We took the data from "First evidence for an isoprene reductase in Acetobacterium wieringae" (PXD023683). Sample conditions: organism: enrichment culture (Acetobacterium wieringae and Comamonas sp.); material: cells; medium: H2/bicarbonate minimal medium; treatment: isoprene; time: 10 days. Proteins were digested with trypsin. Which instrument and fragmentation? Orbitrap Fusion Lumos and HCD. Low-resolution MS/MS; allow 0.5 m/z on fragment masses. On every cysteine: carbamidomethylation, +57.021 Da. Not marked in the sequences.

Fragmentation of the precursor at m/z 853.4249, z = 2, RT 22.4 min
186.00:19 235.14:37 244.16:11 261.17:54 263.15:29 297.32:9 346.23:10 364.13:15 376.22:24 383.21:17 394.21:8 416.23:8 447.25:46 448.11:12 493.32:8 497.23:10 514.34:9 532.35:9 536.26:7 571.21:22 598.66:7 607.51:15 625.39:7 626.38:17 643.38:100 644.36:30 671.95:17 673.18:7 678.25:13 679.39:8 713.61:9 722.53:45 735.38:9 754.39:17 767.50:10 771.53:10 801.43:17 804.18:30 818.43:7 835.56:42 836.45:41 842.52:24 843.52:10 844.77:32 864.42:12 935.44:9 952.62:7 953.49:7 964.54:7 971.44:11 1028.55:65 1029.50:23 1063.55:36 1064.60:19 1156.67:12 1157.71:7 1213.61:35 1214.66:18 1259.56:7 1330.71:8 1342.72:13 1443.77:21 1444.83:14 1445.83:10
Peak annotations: y2 +NK 261.17; y3 +D 376.22; y4 +A 447.25; y6 +PV 643.38; y7 +Q 771.53; y8 +A 842.52; y9 +E 971.44; y10 +G 1028.55; y11 +K 1156.67; y12 +G 1213.61; y12++ 607.51; y13 +E 1342.72; y13++ 671.95; y14 +T 1443.77; y14++ 722.53; y15++ +Y 804.18; b2 +VY 263.15; b3 +T 364.13; b4 +E 493.32; b6 +GK 678.25; b7 +G 735.38; b8 +E 864.42; b9 +A 935.44; b10 +Q 1063.55; b12 +PV 1259.56; b13 +A 1330.71; y2-NH3 244.16; y6-H2O 625.39; y6-NH3 626.38; y7-NH3 754.39; y9-H2O 953.49; b3-H2O 346.23; a2 235.14; b5-H2O or b10++ 532.35; parent-H2O++ 844.77; y4 iso1 448.11; y6 iso1 644.36; y8 iso1 843.52; y10 iso1 1029.50; b10 iso1 1064.60; y11 iso1 1157.71; y12 iso1 1214.66; y14 iso1 1444.83
Sequences that fit:
  VYTEGKGEAQPVADNK, probability 99%
Molecular formula: C73H116N20O27 | Theoretical neutral mass: 1704.8319 Da | Error: +2.0 ppm | Matched intensity: 77% | Bond coverage: 13 of 15 | Observed mass: 1704.835 Da | Order not shown by the fragments: P11-V12, N15-K16